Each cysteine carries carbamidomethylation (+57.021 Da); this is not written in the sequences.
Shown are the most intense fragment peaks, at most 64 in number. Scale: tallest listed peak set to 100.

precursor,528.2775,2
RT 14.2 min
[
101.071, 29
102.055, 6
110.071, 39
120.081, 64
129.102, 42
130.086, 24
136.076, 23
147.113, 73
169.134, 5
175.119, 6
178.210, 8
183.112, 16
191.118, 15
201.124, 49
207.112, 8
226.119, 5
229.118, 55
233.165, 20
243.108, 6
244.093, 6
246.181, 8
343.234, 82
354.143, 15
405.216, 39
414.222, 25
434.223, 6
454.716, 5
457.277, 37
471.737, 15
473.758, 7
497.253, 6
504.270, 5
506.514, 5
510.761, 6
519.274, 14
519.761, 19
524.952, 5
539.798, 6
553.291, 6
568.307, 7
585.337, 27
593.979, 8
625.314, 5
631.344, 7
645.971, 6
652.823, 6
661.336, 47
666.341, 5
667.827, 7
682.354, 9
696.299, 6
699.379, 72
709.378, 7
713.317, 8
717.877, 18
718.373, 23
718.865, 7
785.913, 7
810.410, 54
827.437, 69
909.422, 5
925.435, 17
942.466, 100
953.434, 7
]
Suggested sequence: LDQNQNPVK (almost certain, 99%)
PTMs: none
Formula: C44H74N14O16
Calculated mass: 1054.5407 Da
Mass error: -0.3 ppm
Matched intensity: 64%
Backbone bonds with an ion: 8 of 8
Measured neutral mass: 1054.540 Da
Termini: one end was not made by the enzyme
Stretches of unproven order: none
Explained peaks: immonium Q (101.071); y1-H2O (129.102); y1-NH3 (130.086); y1 (147.113); a2 (201.124); b2 (229.118); internal QN (243.108); internal DQ (244.093); y2 (246.181); y3 (343.234); y7^2+ (414.222); y4 (457.277); y8^2+ (471.737); prec-H2O^2+ (519.274); prec-NH3^2+ (519.761); y5-NH3 (568.307); y5 (585.337); y6-NH3 (682.354); b6-NH3 (696.299); y6 (699.379); b6 (713.317); y7-NH3 (810.410); y7 (827.437); y8-NH3 (925.435); y8 (942.466)

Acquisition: Experimental condition: run type: standard; material: synthetic tryptic peptide pool. The mass spectrometer used was Orbitrap Fusion ETD, with HCD as the fragmentation method. Source: synthetic peptides.